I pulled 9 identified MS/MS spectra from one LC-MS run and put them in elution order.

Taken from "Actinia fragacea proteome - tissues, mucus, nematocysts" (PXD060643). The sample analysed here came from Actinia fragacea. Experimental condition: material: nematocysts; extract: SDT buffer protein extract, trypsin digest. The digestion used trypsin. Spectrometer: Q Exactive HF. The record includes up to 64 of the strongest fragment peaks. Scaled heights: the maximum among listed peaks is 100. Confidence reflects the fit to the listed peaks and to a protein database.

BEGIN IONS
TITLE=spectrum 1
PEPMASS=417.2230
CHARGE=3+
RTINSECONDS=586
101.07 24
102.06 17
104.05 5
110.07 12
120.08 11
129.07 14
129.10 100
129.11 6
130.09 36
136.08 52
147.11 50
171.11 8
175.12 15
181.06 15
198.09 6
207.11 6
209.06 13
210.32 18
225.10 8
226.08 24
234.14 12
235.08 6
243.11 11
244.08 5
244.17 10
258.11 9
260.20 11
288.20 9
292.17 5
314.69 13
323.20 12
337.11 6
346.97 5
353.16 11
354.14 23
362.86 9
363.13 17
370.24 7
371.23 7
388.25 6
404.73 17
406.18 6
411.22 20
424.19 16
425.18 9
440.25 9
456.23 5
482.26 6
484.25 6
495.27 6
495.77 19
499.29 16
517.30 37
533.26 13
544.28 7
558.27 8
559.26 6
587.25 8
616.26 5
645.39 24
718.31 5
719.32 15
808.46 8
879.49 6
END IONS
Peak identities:
  101.07 a1+
  102.06 immonium E
  129.10 y1-H2O+
  130.09 y1-NH3+
  136.08 immonium Y
  147.11 y1+
  225.10 b2-H2O+
  226.08 b2-NH3+
  243.11 b2+
  258.11 internal EQ
  260.20 y2+
  292.17 internal YK
  314.69 y5-NH3++
  323.20 y5++
  353.16 b3-H2O+
  354.14 b3-NH3+
  370.24 y3-H2O+
  371.23 y3-NH3+
  388.25 y3+
  404.73 y6++
  411.22 prec-H2O+++
  424.19 b4-H2O+
  425.18 b4-NH3+
  440.25 y7++
  495.27 y8-H2O++
  495.77 y8-NH3++
  499.29 y4-H2O+
  517.30 y4+
  587.25 b5-H2O+
  645.39 y5+
  808.46 y6+
  879.49 y7+
Suggested sequence: QNQAYKEQIK (99%)

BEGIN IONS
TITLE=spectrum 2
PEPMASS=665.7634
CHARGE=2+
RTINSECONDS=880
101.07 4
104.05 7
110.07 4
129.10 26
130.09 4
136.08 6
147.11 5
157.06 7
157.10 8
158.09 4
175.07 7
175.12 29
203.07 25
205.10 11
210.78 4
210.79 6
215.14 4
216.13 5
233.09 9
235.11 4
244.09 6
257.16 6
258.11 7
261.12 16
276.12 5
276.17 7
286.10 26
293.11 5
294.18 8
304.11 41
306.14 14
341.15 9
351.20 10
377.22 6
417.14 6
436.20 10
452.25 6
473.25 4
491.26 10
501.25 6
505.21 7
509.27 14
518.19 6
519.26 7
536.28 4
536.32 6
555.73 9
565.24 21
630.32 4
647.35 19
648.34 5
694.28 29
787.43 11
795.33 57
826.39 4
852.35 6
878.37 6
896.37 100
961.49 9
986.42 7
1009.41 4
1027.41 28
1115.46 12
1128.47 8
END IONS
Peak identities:
  104.05 immonium M
  158.09 y1-NH3+
  175.07 a2+
  175.12 y1+
  203.07 b2+
  205.10 internal TM-CO
  233.09 internal TM
  276.12 a3+
  276.17 y2+
  286.10 b3-H2O+
  304.11 b3+
  417.14 b4-H2O+
  436.20 y3+
  505.21 y8-H2O++
  518.19 b5-H2O+
  555.73 y9-H2O++
  565.24 y4+
  694.28 y5+
  795.33 y6+
  878.37 y7-H2O+
  896.37 y7+
  1009.41 y8-H2O+
  1027.41 y8+
  1128.47 y9+
Suggested sequence: SDTMTTEEC(cam)TR (99%)

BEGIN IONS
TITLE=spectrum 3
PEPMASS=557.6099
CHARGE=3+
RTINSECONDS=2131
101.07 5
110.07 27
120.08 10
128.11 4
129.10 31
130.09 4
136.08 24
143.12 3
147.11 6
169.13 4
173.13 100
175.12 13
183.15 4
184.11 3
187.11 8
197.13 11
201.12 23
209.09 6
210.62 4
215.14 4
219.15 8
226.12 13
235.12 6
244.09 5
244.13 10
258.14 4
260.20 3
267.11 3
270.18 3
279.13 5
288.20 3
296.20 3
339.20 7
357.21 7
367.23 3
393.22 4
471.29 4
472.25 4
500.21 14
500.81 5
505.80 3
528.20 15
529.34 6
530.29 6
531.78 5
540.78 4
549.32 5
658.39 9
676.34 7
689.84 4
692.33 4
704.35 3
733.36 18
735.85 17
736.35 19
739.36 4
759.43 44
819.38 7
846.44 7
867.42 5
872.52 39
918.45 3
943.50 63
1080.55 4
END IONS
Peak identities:
  110.07 immonium H
  120.08 immonium F
  173.13 a2+
  175.12 y1+
  201.12 b2+
  235.12 internal HP
  267.11 internal EH
  393.22 y3+
  472.25 y9++
  531.78 y10-H2O++
  540.78 y10++
  676.34 y6+
  692.33 y13++
  733.36 y7+
  735.85 y14++
  736.35 y14++ isotope
  846.44 y8+
  943.50 y9+
  1080.55 y10+
Suggested sequence: SLSSSEHPLGPGEAFR (99%)

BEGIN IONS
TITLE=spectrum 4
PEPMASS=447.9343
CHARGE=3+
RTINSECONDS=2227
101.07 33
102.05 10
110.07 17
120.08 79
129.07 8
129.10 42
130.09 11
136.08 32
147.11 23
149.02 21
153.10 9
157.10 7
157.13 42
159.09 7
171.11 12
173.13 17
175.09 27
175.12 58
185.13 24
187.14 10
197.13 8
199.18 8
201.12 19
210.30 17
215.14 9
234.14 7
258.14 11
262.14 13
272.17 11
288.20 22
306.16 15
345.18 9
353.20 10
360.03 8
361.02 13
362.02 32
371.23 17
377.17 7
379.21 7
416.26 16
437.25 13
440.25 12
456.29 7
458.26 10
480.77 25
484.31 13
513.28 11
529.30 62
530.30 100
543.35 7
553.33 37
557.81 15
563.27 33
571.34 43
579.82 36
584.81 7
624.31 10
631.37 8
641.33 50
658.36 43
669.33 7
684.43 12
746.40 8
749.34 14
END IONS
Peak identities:
  101.07 immonium Q
  102.05 immonium E
  175.12 y1+
  234.14 b4-NH3++
  258.14 b2+
  288.20 y2+
  371.23 b3+
  416.26 y3+
  484.31 b4+
  513.28 y4-NH3+
  530.30 y4+
  543.35 a5+
  553.33 b5-H2O+
  571.34 b5+
  641.33 y5-NH3+
  658.36 y5+
  684.43 b6+
Suggested sequence: KEILSLQNQLR (99%)

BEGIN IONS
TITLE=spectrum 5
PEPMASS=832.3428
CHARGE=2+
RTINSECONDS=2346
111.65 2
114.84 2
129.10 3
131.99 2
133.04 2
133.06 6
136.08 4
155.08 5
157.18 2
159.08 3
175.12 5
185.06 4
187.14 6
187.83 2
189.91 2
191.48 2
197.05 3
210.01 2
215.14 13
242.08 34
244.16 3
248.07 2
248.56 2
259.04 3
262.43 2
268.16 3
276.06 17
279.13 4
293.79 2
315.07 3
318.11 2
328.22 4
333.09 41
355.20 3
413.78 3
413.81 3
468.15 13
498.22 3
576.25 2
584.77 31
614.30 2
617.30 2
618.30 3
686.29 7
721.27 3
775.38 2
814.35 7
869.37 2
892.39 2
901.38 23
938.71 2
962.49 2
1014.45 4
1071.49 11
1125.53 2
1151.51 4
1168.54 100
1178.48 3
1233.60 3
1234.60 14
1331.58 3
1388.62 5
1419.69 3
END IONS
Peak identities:
  133.04 immonium C(cam)
  136.08 immonium Y
  155.08 internal PG
  175.12 y1+
  248.07 a2+
  268.16 internal PGI
  276.06 b2+
  315.07 b3-H2O+
  333.09 b3+
  355.20 internal PGIS
  498.22 y3+
  576.25 y10-NH3++
  584.77 y10++
  686.29 y5+
  814.35 y6+
  901.38 y7+
  1014.45 y8+
  1071.49 y9+
  1151.51 y10-NH3+
  1168.54 y10+
  1388.62 y12+
Suggested sequence: DC(cam)GYPGISQSTC(cam)YR (99%)

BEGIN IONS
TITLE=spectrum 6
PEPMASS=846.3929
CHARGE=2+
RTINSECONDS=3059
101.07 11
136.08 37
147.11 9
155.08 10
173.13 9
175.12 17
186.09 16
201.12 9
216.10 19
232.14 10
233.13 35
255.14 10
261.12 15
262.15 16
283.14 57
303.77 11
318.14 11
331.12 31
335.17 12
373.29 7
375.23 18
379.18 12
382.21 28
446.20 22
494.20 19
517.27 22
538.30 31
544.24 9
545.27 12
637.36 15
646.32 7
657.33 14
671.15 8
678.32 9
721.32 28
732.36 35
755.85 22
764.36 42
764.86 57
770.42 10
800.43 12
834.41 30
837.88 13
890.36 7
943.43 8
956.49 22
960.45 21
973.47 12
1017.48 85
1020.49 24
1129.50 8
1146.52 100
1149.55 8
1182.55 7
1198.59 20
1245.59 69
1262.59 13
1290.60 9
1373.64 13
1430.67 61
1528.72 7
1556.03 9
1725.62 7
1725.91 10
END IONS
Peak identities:
  101.07 immonium Q
  175.12 y1+
  216.10 b2+
  232.14 y2+
  331.12 b3+
  379.18 y3+
  494.20 y4+
  544.24 b5+
  657.33 y6-CH4SO+
  721.32 y6+
  770.42 y7-CH4SO+
  834.41 y7+
  837.88 prec-NH3++
  956.49 y8-CH4SO+
  1020.49 y8+
  1198.59 b10+
  1262.59 y10+
Suggested sequence: TNDVNQWIQVDM(ox)GR (99%)

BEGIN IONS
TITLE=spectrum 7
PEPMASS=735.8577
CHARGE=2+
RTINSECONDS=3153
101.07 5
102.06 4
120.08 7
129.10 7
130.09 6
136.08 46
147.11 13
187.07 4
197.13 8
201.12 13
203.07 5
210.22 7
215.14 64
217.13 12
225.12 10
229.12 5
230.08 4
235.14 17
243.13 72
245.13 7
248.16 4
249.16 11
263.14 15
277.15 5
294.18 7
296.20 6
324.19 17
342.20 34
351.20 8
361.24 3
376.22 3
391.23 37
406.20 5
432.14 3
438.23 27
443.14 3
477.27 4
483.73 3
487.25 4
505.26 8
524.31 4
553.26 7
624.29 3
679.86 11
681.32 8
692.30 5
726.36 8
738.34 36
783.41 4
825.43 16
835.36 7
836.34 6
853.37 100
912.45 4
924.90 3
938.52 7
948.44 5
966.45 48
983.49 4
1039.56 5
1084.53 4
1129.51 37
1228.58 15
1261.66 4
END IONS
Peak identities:
  129.10 y1-H2O+
  130.09 y1-NH3+
  136.08 immonium Y
  147.11 y1+
  203.07 b2+
  248.16 y2+
  361.24 y3+
  432.14 b4+
  524.31 y4+
  726.36 y6+
  825.43 y7+
  938.52 y8+
  1039.56 y9+
Suggested sequence: SDNDTIVSDYLTK (90%)

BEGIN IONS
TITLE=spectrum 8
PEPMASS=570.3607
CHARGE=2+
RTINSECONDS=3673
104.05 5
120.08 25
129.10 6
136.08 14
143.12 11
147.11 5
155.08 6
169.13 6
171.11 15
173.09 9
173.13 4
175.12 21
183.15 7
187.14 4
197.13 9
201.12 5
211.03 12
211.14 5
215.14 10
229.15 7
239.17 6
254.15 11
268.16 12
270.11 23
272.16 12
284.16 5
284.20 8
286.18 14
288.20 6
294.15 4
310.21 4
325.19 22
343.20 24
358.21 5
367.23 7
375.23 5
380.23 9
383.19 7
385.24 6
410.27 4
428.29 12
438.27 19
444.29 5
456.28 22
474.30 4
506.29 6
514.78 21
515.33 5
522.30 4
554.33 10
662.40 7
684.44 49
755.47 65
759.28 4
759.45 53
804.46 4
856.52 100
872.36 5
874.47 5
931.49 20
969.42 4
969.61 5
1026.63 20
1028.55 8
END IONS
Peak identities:
  143.12 a2+
  155.08 internal TA-H2O
  169.13 internal PV-CO
  171.11 b2+
  173.09 internal TA
  173.13 internal SI-CO
  175.12 y1+
  187.14 internal IT-CO
  197.13 internal PV
  201.12 internal SI
  215.14 internal IT
  254.15 internal GIT-H2O
  272.16 internal GIT
  284.16 internal PVS
  284.20 b3+
  286.18 internal ITA
  288.20 y2+
  310.21 internal IPV
  343.20 internal GITA
  358.21 y3-NH3+
  367.23 b4-H2O+
  375.23 y3+
  385.24 b4+
  428.29 a5+
  438.27 b5-H2O+
  456.28 b5+
  474.30 y4+
  554.33 y5-NH3+
  684.44 y6+
  755.47 y7+
  856.52 y8+
  969.61 y9+
  1026.63 y10+
Suggested sequence: LGITAIPVSIR (99%)
Apparently also in the isolation window: LPGDPFAGVIR/2 at m/z 571.32, with b2+ 211.14, b3+ 268.16, b4+ 383.19, y4+ 444.29, y5+ 515.33, y6+ 662.40, y7+ 759.45, y8+ 874.47, y9+ 931.49, y10+ 1028.55

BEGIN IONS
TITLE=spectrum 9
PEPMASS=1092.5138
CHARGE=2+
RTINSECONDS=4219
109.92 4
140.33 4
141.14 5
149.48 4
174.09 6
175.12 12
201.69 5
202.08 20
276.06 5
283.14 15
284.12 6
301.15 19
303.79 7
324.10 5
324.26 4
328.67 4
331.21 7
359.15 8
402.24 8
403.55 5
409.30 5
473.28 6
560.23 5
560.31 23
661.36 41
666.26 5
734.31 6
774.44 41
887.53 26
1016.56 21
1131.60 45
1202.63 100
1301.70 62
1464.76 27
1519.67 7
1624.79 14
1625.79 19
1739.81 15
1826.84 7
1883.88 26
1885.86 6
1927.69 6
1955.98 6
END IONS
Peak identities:
  174.09 a2+
  175.12 y1+
  202.08 b2+
  276.06 internal DC(cam)
  283.14 b3-H2O+
  284.12 b3-NH3+
  301.15 b3+
  324.10 internal C(cam)Y
  331.21 y3+
  359.15 internal VGSD
  402.24 y4+
  473.28 y5+
  560.23 b6+
  560.31 y6+
  661.36 y7+
  774.44 y8+
  887.53 y9+
  1016.56 y10+
  1131.60 y11+
  1202.63 y12+
  1301.70 y13+
  1464.76 y14+
  1624.79 y15+
  1625.79 y15+ isotope
  1739.81 y16+
  1826.84 y17+
  1883.88 y18+
Suggested sequence: NSVGSDC(cam)YVADEIITSAAGVR (99%)